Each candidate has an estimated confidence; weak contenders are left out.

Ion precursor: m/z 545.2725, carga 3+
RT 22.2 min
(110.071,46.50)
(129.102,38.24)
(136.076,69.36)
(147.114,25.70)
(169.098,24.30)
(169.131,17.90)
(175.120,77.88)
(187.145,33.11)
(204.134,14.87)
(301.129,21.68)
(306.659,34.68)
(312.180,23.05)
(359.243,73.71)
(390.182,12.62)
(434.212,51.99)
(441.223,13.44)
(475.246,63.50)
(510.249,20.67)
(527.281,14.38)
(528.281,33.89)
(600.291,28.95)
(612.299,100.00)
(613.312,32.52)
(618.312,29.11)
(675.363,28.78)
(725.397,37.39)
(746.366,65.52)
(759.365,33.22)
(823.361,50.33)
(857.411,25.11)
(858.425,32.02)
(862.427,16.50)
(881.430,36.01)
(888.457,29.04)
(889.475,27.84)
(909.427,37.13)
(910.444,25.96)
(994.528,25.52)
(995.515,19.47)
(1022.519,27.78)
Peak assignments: 110.071: H immonium, 136.076: Y immonium, 175.120: y1, 306.659: y4^2, 312.180: y2, 434.212: b3, 475.246: y3, 600.291: b5-18, 612.299: y4, 618.312: b5, 725.397: y5, 746.366: b6, 881.430: a7, 888.457: y6, 909.427: b7, 1022.519: b8
Best match: RNYPSQYLHYHR
Assignment confidence: secure, 99%
Runners-up: none in contention
Calculated monoisotopic mass: 1632.7910 Da
Cleavages seen: 8 of 11
Precursor neutral mass: 1632.796 Da

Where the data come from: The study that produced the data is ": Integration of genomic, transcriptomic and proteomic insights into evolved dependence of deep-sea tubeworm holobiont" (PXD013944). Sample conditions: organism: Paraescarpia echinospica with endosymbiont; material: trophosome; setting: deep-sea cold seep. Protease for the digest: trypsin. Instrument used: LTQ Orbitrap.